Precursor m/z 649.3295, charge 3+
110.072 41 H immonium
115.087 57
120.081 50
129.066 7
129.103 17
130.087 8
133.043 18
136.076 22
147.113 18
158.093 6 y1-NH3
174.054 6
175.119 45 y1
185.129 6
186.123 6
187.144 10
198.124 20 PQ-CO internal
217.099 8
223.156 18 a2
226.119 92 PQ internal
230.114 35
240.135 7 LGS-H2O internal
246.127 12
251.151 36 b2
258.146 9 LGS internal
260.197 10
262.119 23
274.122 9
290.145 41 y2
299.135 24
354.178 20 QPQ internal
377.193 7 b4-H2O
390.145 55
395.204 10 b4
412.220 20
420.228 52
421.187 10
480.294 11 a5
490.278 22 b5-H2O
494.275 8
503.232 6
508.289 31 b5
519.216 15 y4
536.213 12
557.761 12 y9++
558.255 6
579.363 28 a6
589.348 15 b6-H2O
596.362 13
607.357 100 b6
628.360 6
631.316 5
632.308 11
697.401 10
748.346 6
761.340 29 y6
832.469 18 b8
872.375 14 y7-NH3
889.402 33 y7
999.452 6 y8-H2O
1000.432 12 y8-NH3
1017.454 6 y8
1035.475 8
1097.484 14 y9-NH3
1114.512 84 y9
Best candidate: HLGSLVPQPQQLENDDR (almost certain)
Chemical formula: C82H132N26O29 | Calculated monoisotopic mass: 1944.9654 Da | Error: +0.7 ppm | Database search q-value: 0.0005 | Organism: Spodoptera frugiperda | Neutral mass: 1944.967 Da

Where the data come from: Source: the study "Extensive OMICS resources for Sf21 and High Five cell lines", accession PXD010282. The study's record names Spodoptera frugiperda and Trichoplusia ni. Digestion enzyme: trypsin. Multiply charged fragments may be listed at their singly charged m/z, since the data were charge-deconvoluted.